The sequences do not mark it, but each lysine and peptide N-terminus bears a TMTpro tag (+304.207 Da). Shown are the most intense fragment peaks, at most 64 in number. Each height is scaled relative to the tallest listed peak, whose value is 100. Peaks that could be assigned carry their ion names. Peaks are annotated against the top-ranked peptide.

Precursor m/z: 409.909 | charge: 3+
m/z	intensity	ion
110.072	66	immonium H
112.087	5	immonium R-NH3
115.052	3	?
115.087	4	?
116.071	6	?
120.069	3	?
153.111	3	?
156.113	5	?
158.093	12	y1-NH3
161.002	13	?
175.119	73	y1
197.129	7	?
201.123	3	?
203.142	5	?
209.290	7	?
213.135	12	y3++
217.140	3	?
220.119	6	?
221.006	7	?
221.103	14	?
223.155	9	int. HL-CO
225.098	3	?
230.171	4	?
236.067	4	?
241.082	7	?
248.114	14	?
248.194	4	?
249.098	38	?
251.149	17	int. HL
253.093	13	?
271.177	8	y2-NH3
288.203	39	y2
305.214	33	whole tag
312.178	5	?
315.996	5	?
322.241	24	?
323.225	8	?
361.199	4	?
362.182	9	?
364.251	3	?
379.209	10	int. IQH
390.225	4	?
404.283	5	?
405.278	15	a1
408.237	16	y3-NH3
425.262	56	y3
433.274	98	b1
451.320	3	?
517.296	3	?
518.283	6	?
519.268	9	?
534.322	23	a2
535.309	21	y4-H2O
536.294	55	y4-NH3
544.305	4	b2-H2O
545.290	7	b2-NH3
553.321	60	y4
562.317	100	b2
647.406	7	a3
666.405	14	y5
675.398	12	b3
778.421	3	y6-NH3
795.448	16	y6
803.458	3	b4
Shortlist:
1. QEIQHLR (0.85)
2. QELQHIR (0.15)
Mods: only the fixed ones
Molecular formula: C47[13C]7H91N15[15N]2O15
Theoretical neutral mass: 1226.7056 Da
Matched intensity: 75%
Precursor neutral mass: 1226.705 Da

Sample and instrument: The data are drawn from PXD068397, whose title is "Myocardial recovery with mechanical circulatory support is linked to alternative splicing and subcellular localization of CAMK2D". The sample originates from Homo sapiens. Enzymatic digestion was performed using trypsin. Run on Q Exactive HF-X. Note that fragments of known charge are reported as if singly charged.